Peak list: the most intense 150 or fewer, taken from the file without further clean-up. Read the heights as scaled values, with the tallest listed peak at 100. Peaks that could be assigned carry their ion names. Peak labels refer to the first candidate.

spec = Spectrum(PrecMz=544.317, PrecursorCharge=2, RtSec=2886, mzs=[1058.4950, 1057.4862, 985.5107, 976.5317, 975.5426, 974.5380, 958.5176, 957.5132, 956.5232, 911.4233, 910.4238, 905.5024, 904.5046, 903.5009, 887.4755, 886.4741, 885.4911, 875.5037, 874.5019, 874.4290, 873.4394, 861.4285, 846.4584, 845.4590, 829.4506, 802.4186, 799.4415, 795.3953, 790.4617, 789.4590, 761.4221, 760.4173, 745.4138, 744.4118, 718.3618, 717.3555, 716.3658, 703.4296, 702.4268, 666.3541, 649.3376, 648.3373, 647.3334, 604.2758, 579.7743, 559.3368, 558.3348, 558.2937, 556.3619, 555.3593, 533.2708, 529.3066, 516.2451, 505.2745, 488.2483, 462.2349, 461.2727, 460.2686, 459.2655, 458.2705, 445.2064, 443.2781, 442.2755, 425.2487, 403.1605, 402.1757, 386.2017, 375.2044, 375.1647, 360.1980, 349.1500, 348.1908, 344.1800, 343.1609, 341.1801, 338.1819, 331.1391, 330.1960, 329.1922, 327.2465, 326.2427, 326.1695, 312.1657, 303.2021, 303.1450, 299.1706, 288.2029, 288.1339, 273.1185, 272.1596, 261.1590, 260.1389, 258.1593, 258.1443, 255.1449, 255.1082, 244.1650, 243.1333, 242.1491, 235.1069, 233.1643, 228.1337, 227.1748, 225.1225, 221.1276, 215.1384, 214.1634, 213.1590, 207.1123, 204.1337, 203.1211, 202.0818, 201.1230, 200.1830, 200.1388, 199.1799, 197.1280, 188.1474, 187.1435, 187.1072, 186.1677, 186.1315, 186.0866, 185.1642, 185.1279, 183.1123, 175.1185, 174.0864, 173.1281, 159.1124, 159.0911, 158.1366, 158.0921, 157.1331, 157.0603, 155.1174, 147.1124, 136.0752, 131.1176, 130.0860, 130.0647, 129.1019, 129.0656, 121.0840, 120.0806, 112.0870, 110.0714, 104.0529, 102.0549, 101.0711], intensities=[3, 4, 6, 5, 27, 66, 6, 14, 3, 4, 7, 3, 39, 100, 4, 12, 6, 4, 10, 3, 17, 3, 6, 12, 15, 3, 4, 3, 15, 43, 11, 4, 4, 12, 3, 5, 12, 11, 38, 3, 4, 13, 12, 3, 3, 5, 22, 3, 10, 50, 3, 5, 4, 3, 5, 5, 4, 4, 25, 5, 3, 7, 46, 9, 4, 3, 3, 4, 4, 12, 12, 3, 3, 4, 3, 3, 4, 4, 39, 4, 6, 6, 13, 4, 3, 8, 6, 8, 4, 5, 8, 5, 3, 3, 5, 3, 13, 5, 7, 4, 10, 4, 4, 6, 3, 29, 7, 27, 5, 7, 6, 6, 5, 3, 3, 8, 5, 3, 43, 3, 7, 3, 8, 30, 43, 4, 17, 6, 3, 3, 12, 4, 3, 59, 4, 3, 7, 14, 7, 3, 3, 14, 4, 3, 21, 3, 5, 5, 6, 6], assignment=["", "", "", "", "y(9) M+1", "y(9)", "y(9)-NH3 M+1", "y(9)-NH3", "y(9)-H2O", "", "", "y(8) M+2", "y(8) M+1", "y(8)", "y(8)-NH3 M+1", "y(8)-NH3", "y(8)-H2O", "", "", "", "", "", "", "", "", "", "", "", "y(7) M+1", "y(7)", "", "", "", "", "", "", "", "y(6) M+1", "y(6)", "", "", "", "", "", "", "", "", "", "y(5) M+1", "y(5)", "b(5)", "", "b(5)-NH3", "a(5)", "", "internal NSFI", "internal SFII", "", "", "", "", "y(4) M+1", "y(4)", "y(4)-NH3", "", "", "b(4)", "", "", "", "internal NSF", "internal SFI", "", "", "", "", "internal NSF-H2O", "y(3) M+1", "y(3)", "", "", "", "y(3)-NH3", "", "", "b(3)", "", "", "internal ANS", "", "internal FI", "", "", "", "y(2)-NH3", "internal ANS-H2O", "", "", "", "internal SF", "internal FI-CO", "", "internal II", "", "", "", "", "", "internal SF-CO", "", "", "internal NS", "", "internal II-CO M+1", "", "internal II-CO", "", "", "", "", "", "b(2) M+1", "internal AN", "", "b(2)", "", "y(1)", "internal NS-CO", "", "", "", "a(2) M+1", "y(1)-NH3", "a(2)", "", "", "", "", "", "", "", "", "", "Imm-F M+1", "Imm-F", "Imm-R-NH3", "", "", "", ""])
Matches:
1. IANSFIIGPR (99%)
Mods: none
Molecular formula: C50H82N14O13
Calculated monoisotopic mass: 1086.6186 Da
Explained intensity: 55%
Bonds covered: 8 of 9
Protein match: Uncharacterized protein LOC116289639 (LOC116289639, A0A6P8HA47)
Position in protein: 2114-2123

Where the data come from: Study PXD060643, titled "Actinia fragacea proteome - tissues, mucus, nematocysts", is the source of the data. Sample from Actinia fragacea. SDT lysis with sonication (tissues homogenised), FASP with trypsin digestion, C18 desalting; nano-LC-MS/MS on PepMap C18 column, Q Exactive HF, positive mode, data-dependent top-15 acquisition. The sample: material: nematocysts; extract: SDT buffer protein extract, trypsin digest. Proteolysis: trypsin. Spectrometer: Q Exactive HF.